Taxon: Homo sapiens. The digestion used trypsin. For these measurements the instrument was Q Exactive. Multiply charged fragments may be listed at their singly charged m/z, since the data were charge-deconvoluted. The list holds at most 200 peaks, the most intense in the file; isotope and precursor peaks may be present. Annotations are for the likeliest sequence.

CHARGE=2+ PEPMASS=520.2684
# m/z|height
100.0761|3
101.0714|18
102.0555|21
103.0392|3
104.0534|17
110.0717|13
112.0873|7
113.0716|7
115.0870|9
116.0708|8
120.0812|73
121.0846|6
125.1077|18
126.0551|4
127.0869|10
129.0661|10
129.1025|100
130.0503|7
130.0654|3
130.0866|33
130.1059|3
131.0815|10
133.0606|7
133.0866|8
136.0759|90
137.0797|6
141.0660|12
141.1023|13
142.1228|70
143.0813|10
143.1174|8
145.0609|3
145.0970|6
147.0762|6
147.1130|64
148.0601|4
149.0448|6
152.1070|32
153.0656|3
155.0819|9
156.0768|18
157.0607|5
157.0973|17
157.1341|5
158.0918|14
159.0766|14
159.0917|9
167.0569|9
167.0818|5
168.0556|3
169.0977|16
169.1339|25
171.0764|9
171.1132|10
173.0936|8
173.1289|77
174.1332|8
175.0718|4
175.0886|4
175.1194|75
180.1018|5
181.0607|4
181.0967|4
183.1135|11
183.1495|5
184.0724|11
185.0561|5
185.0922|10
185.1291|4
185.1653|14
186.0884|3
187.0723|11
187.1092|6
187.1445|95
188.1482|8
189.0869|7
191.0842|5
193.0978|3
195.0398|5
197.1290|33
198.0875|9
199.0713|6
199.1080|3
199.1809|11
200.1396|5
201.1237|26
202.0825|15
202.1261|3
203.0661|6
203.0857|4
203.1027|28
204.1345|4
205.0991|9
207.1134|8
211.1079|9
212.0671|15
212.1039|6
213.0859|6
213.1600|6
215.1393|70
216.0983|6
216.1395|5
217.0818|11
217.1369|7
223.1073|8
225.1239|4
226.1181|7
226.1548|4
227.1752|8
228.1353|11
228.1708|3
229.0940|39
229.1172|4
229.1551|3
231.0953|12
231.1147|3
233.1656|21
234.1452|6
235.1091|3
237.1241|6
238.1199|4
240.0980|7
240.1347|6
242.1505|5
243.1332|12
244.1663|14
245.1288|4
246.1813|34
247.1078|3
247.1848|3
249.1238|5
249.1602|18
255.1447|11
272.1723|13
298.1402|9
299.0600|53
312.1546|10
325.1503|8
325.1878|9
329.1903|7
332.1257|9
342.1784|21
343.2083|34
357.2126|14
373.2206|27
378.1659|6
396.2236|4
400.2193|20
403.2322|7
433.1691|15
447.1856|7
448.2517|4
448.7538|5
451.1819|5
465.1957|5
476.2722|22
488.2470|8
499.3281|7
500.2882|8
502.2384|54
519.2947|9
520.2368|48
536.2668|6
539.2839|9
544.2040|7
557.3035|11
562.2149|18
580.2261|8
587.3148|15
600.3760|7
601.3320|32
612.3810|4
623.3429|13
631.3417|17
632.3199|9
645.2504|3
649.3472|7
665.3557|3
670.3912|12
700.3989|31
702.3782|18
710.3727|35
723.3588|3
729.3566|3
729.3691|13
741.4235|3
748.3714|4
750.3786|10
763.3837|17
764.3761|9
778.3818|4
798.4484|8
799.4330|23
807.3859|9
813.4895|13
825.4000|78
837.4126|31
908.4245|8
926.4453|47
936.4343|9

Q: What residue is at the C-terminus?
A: Lysine (K).

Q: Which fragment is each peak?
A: 147.11 = y1 +K; 246.18 = y2 +V; 476.27 = y4 +TE; 623.34 = y5 +F; 710.37 = y6 +S; 825.40 = y7 +D; 926.45 = y8 +T; 215.14 = b2 +LT; 129.10 = y1-18; 130.09 = y1-17; 228.17 = y2-18; 229.16 = y2-17; 357.21 = y3-18; 807.39 = y7-18; 197.13 = b2-18; 312.15 = b3-18; 187.14 = a2; 378.17 = int FTE; 451.18 = int TDSF; 465.20 = int SFTE; 102.06 = immonium E; 120.08 = immonium F; 121.08 = immonium F isotope; 188.15 = a2 isotope; 247.18 = y2 isotope

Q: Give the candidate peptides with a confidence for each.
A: LTDSFTEVK
How sure: 0.99
Runners-up: nothing close

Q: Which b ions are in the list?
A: b2.